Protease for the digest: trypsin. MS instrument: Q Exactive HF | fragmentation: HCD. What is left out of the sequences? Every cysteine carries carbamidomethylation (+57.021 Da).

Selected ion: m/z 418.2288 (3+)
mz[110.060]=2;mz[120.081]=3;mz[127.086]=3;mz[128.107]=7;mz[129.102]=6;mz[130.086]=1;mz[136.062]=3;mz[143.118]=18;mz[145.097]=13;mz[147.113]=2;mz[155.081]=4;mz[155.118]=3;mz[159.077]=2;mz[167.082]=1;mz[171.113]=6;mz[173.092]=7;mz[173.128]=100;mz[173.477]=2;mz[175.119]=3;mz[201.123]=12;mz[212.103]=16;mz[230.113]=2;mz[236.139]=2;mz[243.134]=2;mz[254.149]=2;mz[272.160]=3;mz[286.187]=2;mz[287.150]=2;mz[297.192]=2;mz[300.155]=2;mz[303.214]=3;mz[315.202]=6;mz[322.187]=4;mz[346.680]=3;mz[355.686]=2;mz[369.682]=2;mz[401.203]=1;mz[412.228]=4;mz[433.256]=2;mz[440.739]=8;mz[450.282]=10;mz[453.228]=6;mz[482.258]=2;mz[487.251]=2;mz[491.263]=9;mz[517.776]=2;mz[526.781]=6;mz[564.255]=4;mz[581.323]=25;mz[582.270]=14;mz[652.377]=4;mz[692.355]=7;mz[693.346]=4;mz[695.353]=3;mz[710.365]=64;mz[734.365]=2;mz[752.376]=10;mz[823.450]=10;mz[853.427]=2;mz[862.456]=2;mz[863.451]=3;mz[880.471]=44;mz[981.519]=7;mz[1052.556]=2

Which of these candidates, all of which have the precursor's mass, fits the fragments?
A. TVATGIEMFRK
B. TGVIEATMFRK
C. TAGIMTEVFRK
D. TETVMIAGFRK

TVATGIEMFRK, candidate A. Matched b and y ions stand at 16 for A, 5 for B, 5 for C and 3 for D.

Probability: 99%
Fragment annotation: 120.081 imm F | 129.102 y1-H2O | 130.086 y1-NH3 | 143.118 int VA-CO | 145.097 int AT-CO | 147.113 y1 | 155.081 int AT-H2O | 159.077 int TG | 171.113 int VA | 173.092 int AT | 173.128 a2 | 201.123 b2 | 212.103 int ATG-H2O | 230.113 int ATG | 243.134 int IE | 254.149 b3-H2O | 272.160 b3 | 286.187 y2-NH3 | 300.155 int GIE | 303.214 y2 | 346.680 y5-H2O^2+ | 355.686 y5^2+ | 401.203 int TGIE | 412.228 y6^2+ | 433.256 y3-NH3 | 440.739 y7^2+ | 450.282 y3 | 482.258 y8-H2O^2+ | 491.263 y8^2+ | 517.776 y9-H2O^2+ | 526.781 y9^2+ | 581.323 y4 | 692.355 y5-H2O | 710.365 y5 | 823.450 y6 | 862.456 y7-H2O | 863.451 y7-NH3 | 880.471 y7 | 981.519 y8 | 1052.556 y9